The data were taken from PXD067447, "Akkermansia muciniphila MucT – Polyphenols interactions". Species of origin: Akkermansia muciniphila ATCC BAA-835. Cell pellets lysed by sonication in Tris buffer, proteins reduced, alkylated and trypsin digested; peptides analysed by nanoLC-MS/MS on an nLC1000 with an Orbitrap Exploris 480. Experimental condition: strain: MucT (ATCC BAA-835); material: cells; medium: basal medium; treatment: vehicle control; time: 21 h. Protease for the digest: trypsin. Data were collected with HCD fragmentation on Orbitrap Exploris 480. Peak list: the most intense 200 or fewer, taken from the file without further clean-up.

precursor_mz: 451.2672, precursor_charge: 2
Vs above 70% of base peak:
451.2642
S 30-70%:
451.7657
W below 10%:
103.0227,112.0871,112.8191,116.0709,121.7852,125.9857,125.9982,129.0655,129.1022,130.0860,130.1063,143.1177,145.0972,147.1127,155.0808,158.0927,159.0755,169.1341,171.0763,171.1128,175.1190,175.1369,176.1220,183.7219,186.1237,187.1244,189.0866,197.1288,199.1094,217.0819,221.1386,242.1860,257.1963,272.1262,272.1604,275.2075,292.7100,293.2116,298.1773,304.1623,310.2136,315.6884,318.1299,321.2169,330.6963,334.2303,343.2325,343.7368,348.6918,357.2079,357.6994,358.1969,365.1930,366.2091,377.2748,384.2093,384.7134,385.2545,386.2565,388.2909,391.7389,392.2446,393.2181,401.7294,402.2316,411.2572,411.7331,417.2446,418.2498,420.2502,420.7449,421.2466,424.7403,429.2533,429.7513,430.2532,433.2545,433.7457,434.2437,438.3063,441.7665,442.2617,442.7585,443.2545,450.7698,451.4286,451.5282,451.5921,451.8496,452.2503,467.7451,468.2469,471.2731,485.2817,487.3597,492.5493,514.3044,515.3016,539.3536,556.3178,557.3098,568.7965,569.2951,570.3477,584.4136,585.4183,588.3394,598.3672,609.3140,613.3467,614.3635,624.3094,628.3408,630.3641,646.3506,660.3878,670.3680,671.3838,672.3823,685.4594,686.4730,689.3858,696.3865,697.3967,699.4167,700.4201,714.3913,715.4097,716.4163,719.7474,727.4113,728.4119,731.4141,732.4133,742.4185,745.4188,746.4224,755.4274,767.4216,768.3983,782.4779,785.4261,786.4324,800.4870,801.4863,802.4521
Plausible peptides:
1) VATGRIER - 98%
Mods: none
Molecular formula: C37H68N14O12
Monoisotopic mass: 900.5141 Da
Share of listed intensity explained: 58%
Bonds covered: 6 of 7
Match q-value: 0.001
Protein: Elongation factor Tu (tuf, B2UQY9)
Position in protein: 227-234
Taxon: Akkermansia muciniphila
What each peak is:
y1 +R 175.1190
y2 +E 304.1623
y3 +I 417.2446
y5 +GR 630.3641
y5 2+ 315.6884
y6 +T 731.4141
y6 2+ 366.2091
y7 +A 802.4521
y7 2+ 401.7294
b2 +VA 171.1128
b3 +T 272.1604
b5 +GR 485.2817
b6 +I 598.3672
b7 +E 727.4113
y1-NH3 158.0927
y4-NH3 556.3178
y5-NH3 613.3467
y6-NH3 714.3913
y6-H2O 2+ 357.2079
y6-NH3 2+ 357.6994
y7-NH3 785.4261
y7-NH3 2+ 393.2181
a2 143.1177
a7 699.4167
precursor-H2O 2+ 442.2617
precursor 2+ 451.2642
internal TG 159.0755
Imm-R-NH3 112.0871
y1 iso1 176.1220
y7 2+ iso1 402.2316
y3 iso1 418.2498
a7 iso1 700.4201
b7 iso1 728.4119
y6 iso1 732.4133
y7-NH3 iso1 786.4324